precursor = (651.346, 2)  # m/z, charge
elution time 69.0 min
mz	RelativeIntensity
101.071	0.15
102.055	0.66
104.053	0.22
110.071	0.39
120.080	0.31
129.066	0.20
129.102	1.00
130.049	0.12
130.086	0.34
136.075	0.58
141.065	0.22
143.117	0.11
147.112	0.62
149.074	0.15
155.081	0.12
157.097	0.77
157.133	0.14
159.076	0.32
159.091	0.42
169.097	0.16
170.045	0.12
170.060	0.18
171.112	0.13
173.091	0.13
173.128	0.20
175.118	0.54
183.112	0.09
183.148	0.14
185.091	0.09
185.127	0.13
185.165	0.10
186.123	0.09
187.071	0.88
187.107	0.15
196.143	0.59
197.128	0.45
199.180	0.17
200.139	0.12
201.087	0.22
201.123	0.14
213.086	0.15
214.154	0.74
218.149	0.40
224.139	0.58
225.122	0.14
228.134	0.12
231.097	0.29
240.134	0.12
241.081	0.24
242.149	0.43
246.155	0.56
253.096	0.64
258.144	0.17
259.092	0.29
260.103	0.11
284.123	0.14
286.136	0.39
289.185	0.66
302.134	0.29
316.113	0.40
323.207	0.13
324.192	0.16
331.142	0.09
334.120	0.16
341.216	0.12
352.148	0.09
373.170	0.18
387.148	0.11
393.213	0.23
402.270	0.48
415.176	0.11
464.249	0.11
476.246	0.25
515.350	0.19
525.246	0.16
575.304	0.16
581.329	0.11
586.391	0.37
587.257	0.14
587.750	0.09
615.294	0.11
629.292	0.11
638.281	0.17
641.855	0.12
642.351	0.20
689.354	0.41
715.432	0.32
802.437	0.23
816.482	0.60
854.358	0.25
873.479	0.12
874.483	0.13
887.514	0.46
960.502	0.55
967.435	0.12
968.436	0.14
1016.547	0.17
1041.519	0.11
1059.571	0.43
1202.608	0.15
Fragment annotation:
147.112,y1 +K
218.149,y2 +A
289.185,y3 +A
402.270,y4 +I
515.350,y5 +I
586.391,y6 +A
715.432,y7 +E
816.482,y8 +T
887.514,y9 +A
1016.547,y10 +E
1202.608,y12 +GE
157.097,b2 +VG
286.136,b3 +E
415.176,b4 +E
587.257,b6 +AT
130.086,y1-NH3
200.139,y2-H2O
201.123,y2-NH3
129.102,a2
258.144,a3
642.351,prec-H2O++
284.123,int EAT-H2O
302.134,int EAT
316.113,int GEE
373.170,int ATEA
387.148,int GEEA
102.055,imm E
Sequences that fit:
- VGEEATEAIIAAK (confidence 0.99)
Mods: none
Elemental formula: C56H96N14O21
Monoisotopic mass: 1300.6874 Da
Share of listed intensity explained: 36%
Bond coverage: 12 of 12
Precursor neutral mass: 1300.677 Da
Another precursor seems to contribute: QLVSAINVTAER (2+, m/z 650.86): y1 175.118, b2 242.149, b3 341.216, y4 476.246, y6 689.354, y7 802.437, y8 873.479, y9 960.502, y10 1059.571

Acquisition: The protease used was trypsin. Spectra were recorded on Q Exactive using HCD fragmentation.